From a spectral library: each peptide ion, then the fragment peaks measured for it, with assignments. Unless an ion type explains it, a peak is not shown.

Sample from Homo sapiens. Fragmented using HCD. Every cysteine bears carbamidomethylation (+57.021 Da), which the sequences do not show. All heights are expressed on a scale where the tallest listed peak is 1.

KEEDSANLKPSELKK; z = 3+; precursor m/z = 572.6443
BEGIN PEAKS
129.102 (Intensität 1.00) = y1-H2O
130.086 (Intensität 0.11) = y1-NH3
147.113 (Intensität 0.16) = y1
185.092 (Intensität 0.02) = b3-H2O++
240.134 (Intensität 0.05) = b2-H2O
242.186 (Intensität 0.09) = internal LK
257.195 (Intensität 0.02) = y2-H2O
275.208 (Intensität 0.08) = y2
296.124 (Intensität 0.04) = internal PSE-H2O
314.135 (Intensität 0.10) = internal PSE
351.213 (Intensität 0.07) = y6++
387.188 (Intensität 0.02) = b3
388.292 (Intensität 0.06) = y3
415.257 (Intensität 0.01) = y7++
427.220 (Intensität 0.14) = internal PSEL
442.232 (Intensität 0.01) = internal KPSE
484.205 (Intensität 0.01) = b4-H2O
499.746 (Intensität 0.02) = b9-NH3++
502.215 (Intensität 0.05) = b4
555.315 (Intensität 0.15) = internal PSELK
556.780 (Intensität 0.01) = b10++
566.640 (Intensität 0.08) = precursor-H2O+++
566.970 (Intensität 0.25) = precursor-NH3+++
589.240 (Intensität 0.02) = b5
604.368 (Intensität 0.04) = y5
607.858 (Intensität 0.07) = y11++
656.308 (Intensität 0.01) = b12-NH3++
660.282 (Intensität 0.08) = b6
664.823 (Intensität 0.04) = b12++
665.372 (Intensität 0.04) = y12++
683.411 (Intensität 0.08) = y6-H2O
701.419 (Intensität 0.79) = y6
720.888 (Intensität 0.01) = y13-H2O++
729.893 (Intensität 0.13) = y13++
730.397 (Intensität 0.15) = y13++ iso1
757.295 (Intensität 0.10) = b7-NH3
774.326 (Intensität 0.16) = b7
785.411 (Intensität 0.13) = b14++
794.414 (Intensität 0.24) = y14++
829.514 (Intensität 0.08) = y7
859.417 (Intensität 0.07) = a8
869.397 (Intensität 0.04) = b8-H2O
870.385 (Intensität 0.11) = b8-NH3
887.410 (Intensität 0.25) = b8
1015.505 (Intensität 0.05) = b9
1056.650 (Intensität 0.03) = y9
END PEAKS
How sure: confident